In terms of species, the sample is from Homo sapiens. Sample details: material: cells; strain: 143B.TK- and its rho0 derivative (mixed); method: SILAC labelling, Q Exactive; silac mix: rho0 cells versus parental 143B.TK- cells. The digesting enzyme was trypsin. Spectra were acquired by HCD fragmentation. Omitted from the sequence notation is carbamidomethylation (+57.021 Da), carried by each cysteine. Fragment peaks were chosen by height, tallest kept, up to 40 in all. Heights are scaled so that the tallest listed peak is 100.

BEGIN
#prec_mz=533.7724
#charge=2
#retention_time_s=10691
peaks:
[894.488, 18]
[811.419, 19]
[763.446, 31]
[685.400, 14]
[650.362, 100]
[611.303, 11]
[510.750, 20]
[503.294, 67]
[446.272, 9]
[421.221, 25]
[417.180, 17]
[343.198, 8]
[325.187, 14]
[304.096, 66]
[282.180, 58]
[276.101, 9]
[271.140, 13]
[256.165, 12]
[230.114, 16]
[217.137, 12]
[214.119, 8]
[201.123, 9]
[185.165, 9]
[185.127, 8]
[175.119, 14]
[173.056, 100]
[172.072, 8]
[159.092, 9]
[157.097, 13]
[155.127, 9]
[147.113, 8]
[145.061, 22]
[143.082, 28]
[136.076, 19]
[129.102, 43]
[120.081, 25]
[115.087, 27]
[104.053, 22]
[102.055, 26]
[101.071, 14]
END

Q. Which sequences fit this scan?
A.
1. (carb)-EMLFGSLAR (confidence 99%)

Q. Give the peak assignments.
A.
175.119	y(1)
446.272	y(4)
503.294	y(5)
650.362	y(6)
763.446	y(7)
894.488	y(8)
173.056	b(1)
304.096	b(2)
417.180	b(3)
145.061	a(1)
276.101	a(2)
185.127	internal-LA
201.123	internal-SL
102.055	immonium E
104.053	immonium M
120.081	immonium F